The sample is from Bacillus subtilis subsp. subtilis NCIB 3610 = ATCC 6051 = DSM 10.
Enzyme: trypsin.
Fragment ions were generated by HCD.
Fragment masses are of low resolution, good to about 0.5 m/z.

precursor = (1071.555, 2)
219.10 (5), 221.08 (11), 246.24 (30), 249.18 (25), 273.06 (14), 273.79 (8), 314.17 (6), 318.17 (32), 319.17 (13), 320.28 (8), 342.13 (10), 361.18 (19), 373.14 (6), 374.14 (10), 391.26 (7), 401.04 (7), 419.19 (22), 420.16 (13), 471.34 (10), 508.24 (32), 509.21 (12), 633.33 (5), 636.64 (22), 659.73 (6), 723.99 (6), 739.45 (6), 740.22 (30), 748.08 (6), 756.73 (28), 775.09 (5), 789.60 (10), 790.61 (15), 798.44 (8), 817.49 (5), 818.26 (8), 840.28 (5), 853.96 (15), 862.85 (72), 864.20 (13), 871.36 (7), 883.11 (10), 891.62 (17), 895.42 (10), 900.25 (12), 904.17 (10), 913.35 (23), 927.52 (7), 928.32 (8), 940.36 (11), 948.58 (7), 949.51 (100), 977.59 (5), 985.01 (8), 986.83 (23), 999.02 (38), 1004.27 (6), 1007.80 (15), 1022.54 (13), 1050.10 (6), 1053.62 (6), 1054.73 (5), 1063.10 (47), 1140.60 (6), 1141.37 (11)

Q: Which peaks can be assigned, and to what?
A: y(2) 246.24; y(3) 361.18; y(4) 508.24; y(8) 927.52; y(10) 1140.60; y(15)++ 862.85; b(3) 318.17; b(4) 419.19; b(16)++ 891.62; b(8)-H2O 871.36; a(4) 391.26; y(4) M+1 509.21

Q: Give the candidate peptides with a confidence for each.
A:
- VAFTPDEEIGRGPHKFDVK | 0.99